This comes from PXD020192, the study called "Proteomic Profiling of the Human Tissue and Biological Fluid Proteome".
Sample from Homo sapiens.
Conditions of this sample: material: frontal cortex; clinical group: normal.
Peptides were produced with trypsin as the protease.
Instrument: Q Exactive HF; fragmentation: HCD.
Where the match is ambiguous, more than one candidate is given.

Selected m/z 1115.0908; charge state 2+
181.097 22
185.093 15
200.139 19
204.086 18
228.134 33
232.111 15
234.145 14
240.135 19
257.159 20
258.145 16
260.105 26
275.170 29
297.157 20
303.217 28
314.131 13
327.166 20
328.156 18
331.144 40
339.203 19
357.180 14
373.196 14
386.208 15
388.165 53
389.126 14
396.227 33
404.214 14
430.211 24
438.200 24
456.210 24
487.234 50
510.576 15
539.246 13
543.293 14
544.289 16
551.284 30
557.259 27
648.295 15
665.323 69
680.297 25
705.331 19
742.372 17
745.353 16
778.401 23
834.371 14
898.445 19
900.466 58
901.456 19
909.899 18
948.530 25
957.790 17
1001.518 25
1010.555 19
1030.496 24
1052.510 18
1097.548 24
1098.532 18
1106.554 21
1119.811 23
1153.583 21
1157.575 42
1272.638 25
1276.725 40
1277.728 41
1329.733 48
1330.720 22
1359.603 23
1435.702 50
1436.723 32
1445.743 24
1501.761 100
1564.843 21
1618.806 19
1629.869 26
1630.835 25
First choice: [+57.0215]-AVC[+57.0215]VLKGDGPVQGIINFEQK
Conf.: 70%
Identified fragments: a2 = 200.14, b2 = 228.13, y2-18 = 257.16, y2-17 = 258.15, y2 = 275.17, y3-18 = 386.21, b3 = 388.17, y3 = 404.21, b4 = 487.23, y4 = 551.28, y5-17 = 648.30, y5 = 665.32, y14-18^2 = 742.37, y6 = 778.40, b8 = 900.47, y8 = 948.53, y18^2 = 1001.52, parent-17^2 = 1106.55, b11 = 1153.58, y12 = 1329.73, y14 = 1501.76, b15 = 1564.84, y15 = 1629.87